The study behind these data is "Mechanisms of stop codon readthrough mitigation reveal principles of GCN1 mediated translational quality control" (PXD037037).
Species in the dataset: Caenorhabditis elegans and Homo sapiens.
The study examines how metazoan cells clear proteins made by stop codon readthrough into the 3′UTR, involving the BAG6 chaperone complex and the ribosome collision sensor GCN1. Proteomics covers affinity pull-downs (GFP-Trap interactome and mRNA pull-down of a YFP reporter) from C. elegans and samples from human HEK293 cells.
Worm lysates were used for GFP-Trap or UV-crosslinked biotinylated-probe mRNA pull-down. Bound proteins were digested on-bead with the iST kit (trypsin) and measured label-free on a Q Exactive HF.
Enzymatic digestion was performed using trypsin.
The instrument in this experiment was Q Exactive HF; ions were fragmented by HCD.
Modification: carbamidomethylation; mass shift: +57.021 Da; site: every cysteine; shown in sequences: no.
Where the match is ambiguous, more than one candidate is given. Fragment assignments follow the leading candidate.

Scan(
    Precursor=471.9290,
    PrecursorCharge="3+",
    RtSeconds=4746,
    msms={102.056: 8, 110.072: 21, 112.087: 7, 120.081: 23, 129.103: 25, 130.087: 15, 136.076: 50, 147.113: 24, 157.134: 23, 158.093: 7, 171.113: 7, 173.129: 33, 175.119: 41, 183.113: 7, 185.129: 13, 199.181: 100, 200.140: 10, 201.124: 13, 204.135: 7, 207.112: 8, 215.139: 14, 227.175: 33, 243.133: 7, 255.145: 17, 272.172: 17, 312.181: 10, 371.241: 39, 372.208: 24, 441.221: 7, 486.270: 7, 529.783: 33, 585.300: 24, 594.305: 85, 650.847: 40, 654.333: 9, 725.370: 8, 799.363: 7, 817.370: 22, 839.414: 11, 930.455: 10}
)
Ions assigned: 175.119 is y1 | 272.172 is y2 | 371.241 is y3 | 486.270 is y4 | 372.208 is y6(2+) | 529.783 is y9(2+) | 594.305 is y10(2+) | 650.847 is y11(2+) | 227.175 is b2 | 158.093 is y1-NH3 | 255.145 is y2-NH3 | 585.300 is y10-H2O(2+) | 199.181 is a2 | 173.129 is internal SL-CO | 183.113 is internal SL-H2O | 201.124 is internal SL | 215.139 is internal LE-CO | 243.133 is internal LE | 102.056 is imm(E) | 112.087 is imm(R-NH3)
Leading candidate: LLESLDRTDVPR (almost certain, 99%)
Modified residues: none
Monoisotopic mass: 1412.7623 Da
Mass error: +2.0 ppm
Explained intensity: 64%
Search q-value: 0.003
Protein's organism: Caenorhabditis elegans
Measured neutral mass: 1412.765 Da
Residues whose order the peaks leave open: S4-D6, R7-T8